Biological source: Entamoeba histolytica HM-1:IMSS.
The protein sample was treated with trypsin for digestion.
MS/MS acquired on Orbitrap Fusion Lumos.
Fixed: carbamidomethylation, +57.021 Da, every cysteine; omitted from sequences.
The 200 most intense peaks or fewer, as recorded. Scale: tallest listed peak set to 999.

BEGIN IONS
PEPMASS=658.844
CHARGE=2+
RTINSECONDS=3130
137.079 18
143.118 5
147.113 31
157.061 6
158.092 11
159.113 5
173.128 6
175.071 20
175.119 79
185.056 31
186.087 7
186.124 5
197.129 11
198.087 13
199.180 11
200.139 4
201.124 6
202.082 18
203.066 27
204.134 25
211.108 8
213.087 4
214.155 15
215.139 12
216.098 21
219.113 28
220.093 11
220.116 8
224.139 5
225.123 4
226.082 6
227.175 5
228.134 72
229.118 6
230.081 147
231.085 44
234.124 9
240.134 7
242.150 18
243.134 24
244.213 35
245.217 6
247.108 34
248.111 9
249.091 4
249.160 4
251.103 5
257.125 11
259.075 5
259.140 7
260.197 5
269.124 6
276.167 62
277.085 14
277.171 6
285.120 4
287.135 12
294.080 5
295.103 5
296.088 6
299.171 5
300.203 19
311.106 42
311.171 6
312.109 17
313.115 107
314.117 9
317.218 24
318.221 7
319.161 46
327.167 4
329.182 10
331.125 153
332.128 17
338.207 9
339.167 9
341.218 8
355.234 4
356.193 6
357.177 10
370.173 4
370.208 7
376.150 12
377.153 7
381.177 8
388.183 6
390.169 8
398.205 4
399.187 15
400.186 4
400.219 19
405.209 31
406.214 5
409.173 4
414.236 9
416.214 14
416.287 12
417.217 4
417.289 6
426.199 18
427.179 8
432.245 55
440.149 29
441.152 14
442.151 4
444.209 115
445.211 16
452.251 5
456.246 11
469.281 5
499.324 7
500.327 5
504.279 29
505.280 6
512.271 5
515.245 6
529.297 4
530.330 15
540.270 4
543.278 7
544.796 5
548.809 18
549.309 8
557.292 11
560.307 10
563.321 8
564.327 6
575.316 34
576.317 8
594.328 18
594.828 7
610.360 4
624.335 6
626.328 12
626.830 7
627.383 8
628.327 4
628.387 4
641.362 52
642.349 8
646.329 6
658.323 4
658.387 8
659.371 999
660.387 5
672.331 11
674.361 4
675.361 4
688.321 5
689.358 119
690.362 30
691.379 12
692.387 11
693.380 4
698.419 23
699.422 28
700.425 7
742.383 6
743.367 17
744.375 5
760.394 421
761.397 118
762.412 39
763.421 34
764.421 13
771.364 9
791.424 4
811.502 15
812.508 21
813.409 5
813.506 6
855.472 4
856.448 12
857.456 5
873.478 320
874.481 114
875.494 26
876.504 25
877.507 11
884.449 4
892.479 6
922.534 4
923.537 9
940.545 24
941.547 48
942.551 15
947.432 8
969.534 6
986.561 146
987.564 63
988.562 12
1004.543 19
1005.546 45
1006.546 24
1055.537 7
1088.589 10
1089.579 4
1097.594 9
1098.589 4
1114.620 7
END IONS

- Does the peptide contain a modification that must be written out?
  No, none.

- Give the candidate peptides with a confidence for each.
  DSQLIANAVETR, secure

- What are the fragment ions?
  [(175.119, "y1"), (276.167, "y2"), (405.209, "y3"), (504.279, "y4"), (575.316, "y5"), (689.358, "y6"), (760.394, "y7"), (873.478, "y8"), (986.561, "y9"), (1114.620, "y10"), (203.066, "b2"), (331.125, "b3"), (444.209, "b4"), (557.292, "b5"), (628.327, "b6"), (813.409, "b8"), (158.092, "y1-NH3"), (259.140, "y2-NH3"), (388.183, "y3-NH3"), (672.331, "y6-NH3"), (743.367, "y7-NH3"), (855.472, "y8-H2O"), (856.448, "y8-NH3"), (969.534, "y9-NH3"), (1097.594, "y10-NH3"), (548.809, "y10-H2O++"), (185.056, "b2-H2O"), (313.115, "b3-H2O"), (426.199, "b4-H2O"), (427.179, "b4-NH3"), (540.270, "b5-NH3"), (175.071, "a2"), (416.214, "a4"), (529.297, "a5"), (186.087, "int(AN)"), (198.087, "int(SQ-H2O)"), (199.180, "int(LI-CO)"), (201.124, "int(VE-CO)"), (211.108, "int(VE-H2O)"), (214.155, "int(QL-CO)"), (216.098, "int(SQ)"), (227.175, "int(LI)"), (229.118, "int(VE)"), (242.150, "int(QL)"), (257.125, "int(ANA)"), (299.171, "int(IAN)"), (311.171, "int(SQL-H2O)"), (329.182, "int(SQL)"), (355.234, "int(QLI)"), (356.193, "int(ANAV)"), (370.208, "int(IANA)"), (277.171, "y2 isotope"), (314.117, "b3-H2O isotope"), (332.128, "b3 isotope"), (406.214, "y3 isotope"), (417.217, "a4 isotope"), (445.211, "b4 isotope"), (505.280, "y4 isotope"), (549.309, "y10-H2O++ isotope"), (576.317, "y5 isotope"), (690.362, "y6 isotope"), (744.375, "y7-NH3 isotope"), (761.397, "y7 isotope"), (857.456, "y8-NH3 isotope"), (874.481, "y8 isotope"), (987.564, "y9 isotope"), (988.562, "y9 2nd isotope"), (1098.589, "y10-NH3 isotope")]
Apparently also in the isolation window: YM(+15.99)ELAQM(+15.99)VGLK [z=2] - y1 147.113, y2 260.197, b2 311.106, y3 317.218, y4 416.287, b3 440.149, y5 563.321, y6 691.379, y7 762.412, y9 1004.543